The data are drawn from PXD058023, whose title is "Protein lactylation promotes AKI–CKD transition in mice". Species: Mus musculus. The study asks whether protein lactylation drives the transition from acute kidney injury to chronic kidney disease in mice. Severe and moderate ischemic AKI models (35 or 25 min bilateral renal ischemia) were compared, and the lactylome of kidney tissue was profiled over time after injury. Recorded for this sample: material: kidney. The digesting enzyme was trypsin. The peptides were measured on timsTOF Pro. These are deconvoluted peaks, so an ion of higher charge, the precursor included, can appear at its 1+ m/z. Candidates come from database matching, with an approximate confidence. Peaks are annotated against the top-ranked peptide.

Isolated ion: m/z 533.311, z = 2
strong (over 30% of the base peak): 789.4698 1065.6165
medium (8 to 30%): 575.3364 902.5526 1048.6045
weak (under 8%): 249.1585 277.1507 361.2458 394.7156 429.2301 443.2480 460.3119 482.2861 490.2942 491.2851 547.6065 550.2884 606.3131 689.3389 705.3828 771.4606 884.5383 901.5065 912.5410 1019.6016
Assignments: 249.1585 a_2; 277.1507 b_2; 361.2458 y_3; 394.7156 b_6-H2O++; 429.2301 internal K(hib)DV; 443.2480 internal LK(hib)D; 460.3119 y_4; 491.2851 b_3; 575.3364 y_5; 606.3131 b_4; 705.3828 b_5; 771.4606 y_6-H2O; 789.4698 y_6; 884.5383 y_7-H2O; 901.5065 b_7-H2O; 902.5526 y_7; 1065.6165 precursor
Potential peptides:
  YLK(hib)DVTLK (probable, 90%)
Modifications: hydroxyisobutyrylation on K3
Chemical formula: C50H84N10O15
Calculated mass: 1064.6118 Da
Intensity explained: 91%
Neutral mass: 1064.607 Da
Order not shown by the fragments: T6-K8